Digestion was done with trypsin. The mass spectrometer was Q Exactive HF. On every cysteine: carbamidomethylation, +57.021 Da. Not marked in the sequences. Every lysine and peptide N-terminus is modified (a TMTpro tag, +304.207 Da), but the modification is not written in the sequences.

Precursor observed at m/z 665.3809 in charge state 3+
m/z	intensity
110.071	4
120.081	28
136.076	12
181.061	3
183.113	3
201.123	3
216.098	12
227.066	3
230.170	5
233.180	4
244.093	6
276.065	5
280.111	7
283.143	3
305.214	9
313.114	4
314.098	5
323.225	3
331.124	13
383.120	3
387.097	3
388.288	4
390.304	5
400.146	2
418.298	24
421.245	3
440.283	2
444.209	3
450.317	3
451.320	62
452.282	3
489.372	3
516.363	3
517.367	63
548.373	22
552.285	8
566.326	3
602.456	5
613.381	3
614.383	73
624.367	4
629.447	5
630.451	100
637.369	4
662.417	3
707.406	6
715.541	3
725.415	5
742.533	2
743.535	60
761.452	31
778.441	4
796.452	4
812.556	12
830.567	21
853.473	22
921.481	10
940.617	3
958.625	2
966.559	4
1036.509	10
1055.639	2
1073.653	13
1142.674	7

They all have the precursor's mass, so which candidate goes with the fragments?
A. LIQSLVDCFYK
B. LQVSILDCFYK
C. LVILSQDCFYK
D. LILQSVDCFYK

Chosen: C (LVILSQDCFYK).

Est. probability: 99%
Marked peaks: imm(F) 120.081 | imm(Y) 136.076 | int. LS-H2O 183.113 | int. LS 201.123 | int. SQ 216.098 | int. QD 244.093 | int. DC 276.065 | cleaved tag 305.214 | int. SQD-H2O 313.114 | int. SQD 331.124 | a(1) 390.304 | b(1) 418.298 | int. LSQD 444.209 | y(1) 451.320 | a(2) 489.372 | b(2) 517.367 | a(3) 602.456 | y(2) 614.383 | b(3) 630.451 | a(4) 715.541 | b(4) 743.535 | y(3) 761.452 | b(5)-H2O 812.556 | b(5) 830.567 | y(4) 921.481 | b(6)-H2O 940.617 | b(6) 958.625 | y(5) 1036.509 | b(7)-H2O 1055.639 | b(7) 1073.653